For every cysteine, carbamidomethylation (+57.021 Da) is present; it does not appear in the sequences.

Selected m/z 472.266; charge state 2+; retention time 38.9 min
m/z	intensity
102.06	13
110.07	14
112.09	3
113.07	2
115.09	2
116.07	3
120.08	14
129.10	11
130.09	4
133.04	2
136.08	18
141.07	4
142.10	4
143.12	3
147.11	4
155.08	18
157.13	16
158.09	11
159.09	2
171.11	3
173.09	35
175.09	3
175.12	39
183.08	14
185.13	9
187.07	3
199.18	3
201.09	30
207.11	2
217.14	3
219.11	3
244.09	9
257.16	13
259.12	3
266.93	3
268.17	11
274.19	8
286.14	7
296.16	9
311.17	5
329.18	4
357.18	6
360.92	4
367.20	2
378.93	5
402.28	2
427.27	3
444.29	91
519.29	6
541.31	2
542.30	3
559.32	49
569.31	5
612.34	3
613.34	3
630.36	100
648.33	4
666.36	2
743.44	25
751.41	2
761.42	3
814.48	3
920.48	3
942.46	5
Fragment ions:
- 175.12: y(1) +R
- 274.19: y(2) +V
- 444.29: y(4) +GL
- 559.32: y(5) +D
- 630.36: y(6) +A
- 743.44: y(7) +I
- 814.48: y(8) +A
- 201.09: b(2) +EA
- 158.09: y(1)-NH3
- 257.16: y(2)-NH3
- 427.27: y(4)-NH3
- 541.31: y(5)-H2O
- 612.34: y(6)-H2O
- 613.34: y(6)-NH3
- 183.08: b(2)-H2O
- 296.16: b(3)-H2O
- 367.20: b(4)-H2O
- 751.41: b(8)-H2O
- 102.06: a(1)
- 173.09: a(2)
- 143.12: int(GL-CO)
- 157.13: int(AI-CO)
- 171.11: int(GL)
- 185.13: int(AI)
- 187.07: int(AD)
- 244.09: int(ADG)
- 286.14: int(DGL)
- 357.18: int(IADG)
- 112.09: imm(R-NH3)
Top hit: EAIADGLVR
P(correct): 50%
Competing matches: EAIADGIVR [50%]
Measured neutral mass: 942.517 Da

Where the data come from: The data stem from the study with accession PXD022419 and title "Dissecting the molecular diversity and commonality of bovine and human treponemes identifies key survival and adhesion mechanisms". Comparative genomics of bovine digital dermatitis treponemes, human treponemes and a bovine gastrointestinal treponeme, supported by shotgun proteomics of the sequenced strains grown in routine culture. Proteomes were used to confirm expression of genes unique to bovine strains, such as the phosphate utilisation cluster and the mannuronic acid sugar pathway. Experimental condition: material: cell pellet. The digestion used trypsin. The instrument used was Q Exactive.